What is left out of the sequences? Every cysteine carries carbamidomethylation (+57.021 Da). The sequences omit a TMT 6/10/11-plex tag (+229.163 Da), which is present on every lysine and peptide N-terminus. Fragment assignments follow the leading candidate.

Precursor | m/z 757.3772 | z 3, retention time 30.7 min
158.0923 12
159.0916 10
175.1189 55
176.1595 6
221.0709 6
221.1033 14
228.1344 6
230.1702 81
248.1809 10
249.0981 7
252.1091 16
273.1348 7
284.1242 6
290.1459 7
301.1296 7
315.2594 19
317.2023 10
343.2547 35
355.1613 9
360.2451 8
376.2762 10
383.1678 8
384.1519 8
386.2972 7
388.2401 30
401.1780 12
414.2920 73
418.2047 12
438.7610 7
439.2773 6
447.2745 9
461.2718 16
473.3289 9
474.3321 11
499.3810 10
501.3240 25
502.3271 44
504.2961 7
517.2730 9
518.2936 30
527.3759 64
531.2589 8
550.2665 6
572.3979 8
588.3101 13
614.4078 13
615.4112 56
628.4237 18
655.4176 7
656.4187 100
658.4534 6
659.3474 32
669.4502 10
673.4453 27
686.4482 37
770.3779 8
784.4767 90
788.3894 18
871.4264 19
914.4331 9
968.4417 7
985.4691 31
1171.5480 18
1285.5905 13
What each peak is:
y1 +R: 175.1189
y2 +D: 290.1459
y3 +Q: 418.2047
y4 +V: 517.2730
y5 +A: 588.3101
y6 +A: 659.3474
y7 +E: 788.3894
b1 +L: 343.2547
b2 +A: 414.2920
b3 +L: 527.3759
b4 +E: 656.4187
b5 +Q: 784.4767
b6(2+) +H: 461.2718
b7(2+) +N: 518.2936
y1-17: 158.0923
y3-17: 401.1780
y7-18: 770.3779
y8-64: 871.4264
y9-64: 985.4691
y10-64: 1171.5480
y11-64: 1285.5905
a1: 315.2594
a2: 386.2972
a3: 499.3810
a4: 628.4237
int. VQ: 228.1344
int. HN: 252.1091
int. NW-28: 273.1348
int. NW: 301.1296
immonium W: 159.0916
intact tag: 230.1702
Rank 1: LALEQHNWNM[+15.9949]EAAVQDR
Posterior probability: 99%
Runners-up: none
Mods: oxidation on M10
Calculated monoisotopic mass: 2269.1113 Da
Precursor error: -0.7 ppm
Intensity explained: 66%
Neutral mass: 2269.110 Da
Order not fixed by the main ion series: W8-M10

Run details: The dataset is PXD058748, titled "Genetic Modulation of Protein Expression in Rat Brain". Species: Rattus norvegicus. Experimental condition: material: whole brain. The sample was digested using trypsin. Which instrument and fragmentation? Orbitrap Fusion and HCD.